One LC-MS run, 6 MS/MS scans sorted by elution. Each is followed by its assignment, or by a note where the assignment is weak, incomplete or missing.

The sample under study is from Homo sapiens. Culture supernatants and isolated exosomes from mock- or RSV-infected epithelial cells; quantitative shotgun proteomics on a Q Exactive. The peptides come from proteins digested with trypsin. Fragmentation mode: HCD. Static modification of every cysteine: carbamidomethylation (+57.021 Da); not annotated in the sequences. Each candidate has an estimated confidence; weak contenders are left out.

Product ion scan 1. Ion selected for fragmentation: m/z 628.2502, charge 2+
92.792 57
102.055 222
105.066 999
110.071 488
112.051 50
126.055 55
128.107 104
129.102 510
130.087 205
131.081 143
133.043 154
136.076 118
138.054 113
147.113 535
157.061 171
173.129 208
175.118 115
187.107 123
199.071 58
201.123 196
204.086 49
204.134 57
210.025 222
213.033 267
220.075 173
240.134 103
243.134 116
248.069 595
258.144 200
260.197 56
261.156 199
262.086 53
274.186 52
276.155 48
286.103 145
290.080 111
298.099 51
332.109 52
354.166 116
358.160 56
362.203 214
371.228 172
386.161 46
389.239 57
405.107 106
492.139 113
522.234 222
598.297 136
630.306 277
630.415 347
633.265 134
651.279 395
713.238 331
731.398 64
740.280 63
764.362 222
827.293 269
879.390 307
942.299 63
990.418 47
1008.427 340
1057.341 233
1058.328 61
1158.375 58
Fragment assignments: 147.11 (y1); 204.13 (y2); 261.16 (y3); 362.20 (y4); 522.23 (y5); 651.28 (y6); 764.36 (y7); 879.39 (y8); 1008.43 (y9); 248.07 (b2); 492.14 (b4); 129.10 (y1-H2O); 130.09 (y1-NH3); 187.11 (y2-NH3); 633.27 (y6-H2O); 990.42 (y9-H2O); 220.08 (a2); 358.16 (int(EDI)); 405.11 (int(CED)); 102.06 (immonium E); 133.04 (immonium C(cam))
Peptide matches: {"SCEDIQ[Deamidated]CTGGK": 0.99}
Matched intensity: 42%
Order not fixed by the main ion series: S1-C2

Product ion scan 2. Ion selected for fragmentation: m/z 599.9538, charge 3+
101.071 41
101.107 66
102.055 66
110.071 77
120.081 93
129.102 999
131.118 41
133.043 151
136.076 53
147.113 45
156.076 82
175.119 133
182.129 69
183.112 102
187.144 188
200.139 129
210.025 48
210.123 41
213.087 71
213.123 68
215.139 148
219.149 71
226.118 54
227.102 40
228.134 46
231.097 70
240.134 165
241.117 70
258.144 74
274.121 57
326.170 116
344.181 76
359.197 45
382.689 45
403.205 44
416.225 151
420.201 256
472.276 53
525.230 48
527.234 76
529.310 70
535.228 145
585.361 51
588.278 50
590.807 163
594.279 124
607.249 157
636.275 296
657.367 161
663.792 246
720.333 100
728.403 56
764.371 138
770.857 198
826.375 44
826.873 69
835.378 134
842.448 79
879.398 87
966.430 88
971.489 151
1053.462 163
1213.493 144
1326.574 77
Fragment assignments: 175.12 (y1); 420.20 (y3); 535.23 (y4); 636.28 (y5); 764.37 (y6); 382.69 (y6++); 879.40 (y7); 966.43 (y8); 1053.46 (y9); 527.23 (y9++); 1213.49 (y10); 607.25 (y10++); 1326.57 (y11); 663.79 (y11++); 720.33 (y12++); 770.86 (y13++); 835.38 (y14++); 258.14 (b2); 472.28 (b4); 585.36 (b5); 826.38 (y14-H2O++); 826.87 (y14-NH3++); 240.13 (b2-H2O); 241.12 (b2-NH3); 101.11 (a1); 594.28 (precursor-NH3+++); 187.14 (int(TI-CO)); 213.09 (int(ET-H2O)); 215.14 (int(TI)); 231.10 (int(ET)); 274.12 (int(LC)); 326.17 (int(ETI-H2O)); 344.18 (int(ETI)); 102.06 (immonium E); 133.04 (immonium C(cam))
Peptide matches: {"KETILCSSDKTDMNR": 0.99}
Matched intensity: 57%
Order not fixed by the main ion series: M13-N14

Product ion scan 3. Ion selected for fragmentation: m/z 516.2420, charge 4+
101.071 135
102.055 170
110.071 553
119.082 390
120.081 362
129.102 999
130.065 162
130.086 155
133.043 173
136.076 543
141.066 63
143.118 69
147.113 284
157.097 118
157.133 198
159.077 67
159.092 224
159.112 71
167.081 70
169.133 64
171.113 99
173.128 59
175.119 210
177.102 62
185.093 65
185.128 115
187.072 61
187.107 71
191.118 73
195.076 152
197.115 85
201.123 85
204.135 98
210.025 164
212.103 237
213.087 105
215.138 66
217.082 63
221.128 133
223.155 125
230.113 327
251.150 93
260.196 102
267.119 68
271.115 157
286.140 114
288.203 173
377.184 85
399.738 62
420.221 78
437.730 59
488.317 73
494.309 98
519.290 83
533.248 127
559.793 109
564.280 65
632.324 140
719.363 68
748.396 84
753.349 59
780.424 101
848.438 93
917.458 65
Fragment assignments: 147.11 (y1); 260.20 (y2); 494.31 (y4); 437.73 (y7++); 559.79 (y9++); 230.11 (b2); 129.10 (y1-H2O); 130.09 (y1-NH3); 212.10 (b2-H2O); 213.09 (b2-NH3); 101.07 (immonium Q); 110.07 (immonium H); 120.08 (immonium F); 133.04 (immonium C(cam))
Peptide matches: {"TQPNLDN[Deamidated]CPFHDQPHLK": 0.45, "TQPN[Deamidated]LDNCPFHDQPHLK": 0.45}
Same sequence; the site is what is uncertain.

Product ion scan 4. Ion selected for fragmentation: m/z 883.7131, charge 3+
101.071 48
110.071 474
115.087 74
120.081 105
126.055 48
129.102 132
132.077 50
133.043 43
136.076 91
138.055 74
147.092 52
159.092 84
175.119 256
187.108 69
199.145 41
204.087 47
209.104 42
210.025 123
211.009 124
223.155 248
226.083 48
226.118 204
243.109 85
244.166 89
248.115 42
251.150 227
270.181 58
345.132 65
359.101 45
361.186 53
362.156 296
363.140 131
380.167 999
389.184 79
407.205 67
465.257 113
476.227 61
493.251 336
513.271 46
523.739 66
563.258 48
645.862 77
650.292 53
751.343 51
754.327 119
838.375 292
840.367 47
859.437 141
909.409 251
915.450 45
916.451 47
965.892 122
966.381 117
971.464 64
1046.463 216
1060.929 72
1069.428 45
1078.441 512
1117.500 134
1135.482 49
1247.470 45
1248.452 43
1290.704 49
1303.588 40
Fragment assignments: 175.12 (y1); 361.19 (y3); 563.26 (y5); 650.29 (y6); 751.34 (y7); 838.38 (y8); 909.41 (y9); 1046.46 (y10); 523.74 (y10++); 1117.50 (y11); 1303.59 (y12); 965.89 (y17++); 1078.44 (y19++); 243.11 (b2); 380.17 (b3); 493.25 (b4); 1069.43 (y19-H2O++); 226.08 (b2-NH3); 362.16 (b3-H2O); 363.14 (b3-NH3); 476.23 (b4-NH3); 1135.48 (b20-H2O++); 465.26 (a4); 209.10 (int(AH)); 223.16 (int(HI-CO)); 226.12 (int(PQ)); 251.15 (int(HI)); 389.18 (int(PQY)); 101.07 (immonium Q); 110.07 (immonium H); 133.04 (immonium C(cam)); 136.08 (immonium Y); 159.09 (immonium W)
Peptide matches: {"NQHIPQYCGSCWAHASTSAMADR picked at isotope +1": 0.90}
Matched intensity: 72%
Order not fixed by the main ion series: N1-Q2, P5-Q6, Y7-C11, A19-M20, A21-D22

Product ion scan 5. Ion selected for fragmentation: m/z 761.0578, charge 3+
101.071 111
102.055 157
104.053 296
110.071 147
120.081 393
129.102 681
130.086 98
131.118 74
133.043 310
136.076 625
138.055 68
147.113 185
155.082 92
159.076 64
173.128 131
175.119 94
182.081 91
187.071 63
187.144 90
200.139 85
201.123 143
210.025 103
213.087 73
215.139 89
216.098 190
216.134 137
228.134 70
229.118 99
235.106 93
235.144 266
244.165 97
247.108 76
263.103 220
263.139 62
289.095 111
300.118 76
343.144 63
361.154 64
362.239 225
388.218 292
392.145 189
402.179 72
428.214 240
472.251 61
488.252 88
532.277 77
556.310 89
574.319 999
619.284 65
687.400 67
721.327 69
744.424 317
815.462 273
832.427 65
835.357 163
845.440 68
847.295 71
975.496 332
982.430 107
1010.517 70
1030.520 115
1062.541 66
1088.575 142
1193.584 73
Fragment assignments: 147.11 (y1); 362.24 (y3); 574.32 (y5); 687.40 (y6); 744.42 (y7); 815.46 (y8); 1088.58 (y10); 263.14 (b2); 1062.54 (b9); 1193.58 (b10); 129.10 (y1-H2O); 130.09 (y1-NH3); 556.31 (y5-H2O); 235.14 (a2); 201.12 (int(DL-CO)); 213.09 (int(PD)); 216.13 (int(SK)); 229.12 (int(DL)); 289.10 (int(CAG)); 300.12 (int(PDS)); 402.18 (int(LCAG)); 428.21 (int(PDSK)); 102.06 (immonium E); 104.05 (immonium M); 133.04 (immonium C(cam)); 136.08 (immonium Y)
Peptide matches: {"VYKDLLENSMLCAGIPDSKK": 0.99}
Matched intensity: 57%
Order not fixed by the main ion series: V1-Y2, K3-S9, L11-C12, P16-D17, S18-K19

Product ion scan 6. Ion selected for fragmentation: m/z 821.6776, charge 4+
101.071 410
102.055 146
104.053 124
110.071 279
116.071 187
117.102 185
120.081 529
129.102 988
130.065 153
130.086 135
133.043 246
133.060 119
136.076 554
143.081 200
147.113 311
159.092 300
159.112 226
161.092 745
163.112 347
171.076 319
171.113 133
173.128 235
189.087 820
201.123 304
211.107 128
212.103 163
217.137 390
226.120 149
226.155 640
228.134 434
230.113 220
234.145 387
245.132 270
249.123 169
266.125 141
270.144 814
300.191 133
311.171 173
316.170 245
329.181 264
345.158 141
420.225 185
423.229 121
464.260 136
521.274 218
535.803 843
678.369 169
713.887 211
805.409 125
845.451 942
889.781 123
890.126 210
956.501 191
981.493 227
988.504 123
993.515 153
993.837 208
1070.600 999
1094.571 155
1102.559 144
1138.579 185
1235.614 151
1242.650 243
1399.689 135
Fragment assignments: 147.11 (y1); 234.15 (y2); 420.23 (y3); 521.27 (y4); 845.45 (y7); 423.23 (y7++); 1070.60 (y9); 535.80 (y9++); 1242.65 (y11); 678.37 (y12++); 713.89 (y13++); 988.50 (y17++); 1102.56 (y19++); 956.50 (y26+++); 189.09 (b2); 129.10 (y1-H2O); 130.09 (y1-NH3); 171.08 (b2-H2O); 270.14 (b3-H2O); 161.09 (a2); 171.11 (int(AV)); 173.13 (int(TV-CO)); 201.12 (int(TV)); 212.10 (int(QT-H2O)); 226.12 (int(PQ)); 226.16 (int(PK)); 228.13 (int(VQ)); 230.11 (int(QT)); 266.13 (int(GHA)); 300.19 (int(TVV)); 311.17 (int(VQT-H2O)); 329.18 (int(VQT)); 345.16 (int(CLA)); 101.07 (immonium Q); 102.06 (immonium E); 110.07 (immonium H); 120.08 (immonium F); 133.04 (immonium C(cam)); 159.09 (immonium W)
Peptide matches: {"TSVQTVVVGHAVEFECLALGDPKPQVTWSK picked at isotope +1": 0.90}
Matched intensity: 73%
Order not fixed by the main ion series: T1-S2, V3-Q4, T5-A11, V12-E13, F14-L17, G20-D21, P22-K23, P24-V26